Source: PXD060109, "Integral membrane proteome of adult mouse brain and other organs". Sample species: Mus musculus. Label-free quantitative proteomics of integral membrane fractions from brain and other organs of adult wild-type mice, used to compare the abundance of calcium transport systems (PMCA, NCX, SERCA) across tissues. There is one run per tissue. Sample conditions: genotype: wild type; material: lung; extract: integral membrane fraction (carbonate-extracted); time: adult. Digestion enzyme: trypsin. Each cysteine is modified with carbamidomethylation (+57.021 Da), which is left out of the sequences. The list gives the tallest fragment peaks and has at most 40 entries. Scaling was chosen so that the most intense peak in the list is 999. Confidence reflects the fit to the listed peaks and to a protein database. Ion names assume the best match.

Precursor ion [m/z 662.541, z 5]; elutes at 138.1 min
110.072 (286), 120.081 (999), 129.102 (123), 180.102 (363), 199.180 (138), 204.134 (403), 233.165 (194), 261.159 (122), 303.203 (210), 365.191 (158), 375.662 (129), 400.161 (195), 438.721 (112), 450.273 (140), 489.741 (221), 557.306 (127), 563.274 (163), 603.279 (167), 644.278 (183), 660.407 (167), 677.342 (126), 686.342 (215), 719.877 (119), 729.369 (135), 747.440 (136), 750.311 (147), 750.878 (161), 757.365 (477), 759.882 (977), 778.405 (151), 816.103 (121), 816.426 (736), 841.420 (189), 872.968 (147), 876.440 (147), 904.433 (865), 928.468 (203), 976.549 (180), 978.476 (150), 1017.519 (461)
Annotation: y7 (841.420) | y8 +H (978.476) | y8^2 (489.741) | y9^2 +F (563.274) | y12^2 +LSL (719.877) | y16^2 (928.468) | y20^3 (778.405) | y21^3 +I (816.103) | b6 (603.279) | b7 +M(+15.99) (750.311) | int LNH (365.191) | int FHD (400.161) | imm H (110.072) | imm F (120.081)
Peptide call: LM(+15.99)GGLDM(+15.99)LILNHITQTSLSLFHDDIHSVR (confidence 0.90)
Modifications: oxidation on M2 and oxidation on M7; Molecular formula: C144H234N40O45S2; Theoretical neutral mass: 3307.6693 Da; Share of listed intensity explained: 31%; Bond coverage: 9 of 28; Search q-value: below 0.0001; Organism: Mus musculus; Observed mass: 3307.669 Da; Order not shown by the fragments: L1-D6, L10-I13, T14-S17, L18-L20, D23-R29